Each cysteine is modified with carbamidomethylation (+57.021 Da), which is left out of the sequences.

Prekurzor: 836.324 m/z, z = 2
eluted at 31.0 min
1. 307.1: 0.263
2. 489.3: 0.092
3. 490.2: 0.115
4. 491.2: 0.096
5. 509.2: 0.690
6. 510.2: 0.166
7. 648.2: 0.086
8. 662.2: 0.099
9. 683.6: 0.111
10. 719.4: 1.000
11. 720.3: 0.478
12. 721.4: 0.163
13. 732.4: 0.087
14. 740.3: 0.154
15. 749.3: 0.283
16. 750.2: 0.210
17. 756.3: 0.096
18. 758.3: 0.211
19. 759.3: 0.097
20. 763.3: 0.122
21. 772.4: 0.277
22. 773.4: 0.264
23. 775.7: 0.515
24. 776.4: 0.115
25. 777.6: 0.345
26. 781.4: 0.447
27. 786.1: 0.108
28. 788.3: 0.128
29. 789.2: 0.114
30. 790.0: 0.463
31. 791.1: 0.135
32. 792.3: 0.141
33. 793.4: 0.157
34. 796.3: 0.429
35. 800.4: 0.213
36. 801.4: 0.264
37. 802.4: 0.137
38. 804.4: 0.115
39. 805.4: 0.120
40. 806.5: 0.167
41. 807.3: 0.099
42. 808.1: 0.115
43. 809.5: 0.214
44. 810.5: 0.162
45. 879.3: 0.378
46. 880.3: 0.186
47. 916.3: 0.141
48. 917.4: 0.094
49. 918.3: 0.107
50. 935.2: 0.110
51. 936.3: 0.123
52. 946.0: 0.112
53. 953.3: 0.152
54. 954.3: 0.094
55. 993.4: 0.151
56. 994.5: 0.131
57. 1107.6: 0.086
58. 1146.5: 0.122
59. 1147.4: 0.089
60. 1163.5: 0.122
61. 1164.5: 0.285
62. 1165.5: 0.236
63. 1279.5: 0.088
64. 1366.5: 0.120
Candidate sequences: {"SSMSDGNNCPISDCK": 0.99}
Mods: only the fixed ones | Chemical formula: C62H102N20O28S3 | Explained intensity: 43% | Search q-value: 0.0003 | Order not fixed by the main ion series: P10-I11, S12-D13, C14-K15
Fragment assignments:
1. 307.1: 0.263 = y(2)+
2. 489.3: 0.092 = unknown
3. 490.2: 0.115 = b(5)-H2O+
4. 491.2: 0.096 = unknown
5. 509.2: 0.690 = y(4)+
6. 510.2: 0.166 = y(4)+ 13C
7. 648.2: 0.086 = unknown
8. 662.2: 0.099 = b(7)-NH3+
9. 683.6: 0.111 = unknown
10. 719.4: 1.000 = y(6)+
11. 720.3: 0.478 = y(6)+ 13C
12. 721.4: 0.163 = unknown
13. 732.4: 0.087 = unknown
14. 740.3: 0.154 = unknown
15. 749.3: 0.283 = y(13)++
16. 750.2: 0.210 = unknown
17. 756.3: 0.096 = unknown
18. 758.3: 0.211 = unknown
19. 759.3: 0.097 = unknown
20. 763.3: 0.122 = unknown
21. 772.4: 0.277 = unknown
22. 773.4: 0.264 = unknown
23. 775.7: 0.515 = unknown
24. 776.4: 0.115 = unknown
25. 777.6: 0.345 = unknown
26. 781.4: 0.447 = unknown
27. 786.1: 0.108 = unknown
28. 788.3: 0.128 = unknown
29. 789.2: 0.114 = unknown
30. 790.0: 0.463 = unknown
31. 791.1: 0.135 = unknown
32. 792.3: 0.141 = unknown
33. 793.4: 0.157 = b(8)+
34. 796.3: 0.429 = unknown
35. 800.4: 0.213 = unknown
36. 801.4: 0.264 = unknown
37. 802.4: 0.137 = unknown
38. 804.4: 0.115 = unknown
39. 805.4: 0.120 = unknown
40. 806.5: 0.167 = unknown
41. 807.3: 0.099 = unknown
42. 808.1: 0.115 = unknown
43. 809.5: 0.214 = unknown
44. 810.5: 0.162 = unknown
45. 879.3: 0.378 = y(7)+
46. 880.3: 0.186 = y(7)+ 13C
47. 916.3: 0.141 = unknown
48. 917.4: 0.094 = unknown
49. 918.3: 0.107 = unknown
50. 935.2: 0.110 = b(9)-H2O+
51. 936.3: 0.123 = b(9)-NH3+
52. 946.0: 0.112 = unknown
53. 953.3: 0.152 = b(9)+
54. 954.3: 0.094 = b(9)+ 13C
55. 993.4: 0.151 = y(8)+
56. 994.5: 0.131 = unknown
57. 1107.6: 0.086 = y(9)+
58. 1146.5: 0.122 = y(10)-H2O+ or b(11)-NH3+
59. 1147.4: 0.089 = unknown
60. 1163.5: 0.122 = b(11)+
61. 1164.5: 0.285 = y(10)+
62. 1165.5: 0.236 = y(10)+ 13C
63. 1279.5: 0.088 = y(11)+
64. 1366.5: 0.120 = y(12)+

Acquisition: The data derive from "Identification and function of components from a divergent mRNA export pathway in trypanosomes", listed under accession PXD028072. The sample under study is from Trypanosoma cruzi Dm28c. The protein sample was treated with trypsin for digestion. Instrument used: LTQ Orbitrap XL ETD. The fragment scans are low resolution (about ±0.5 m/z).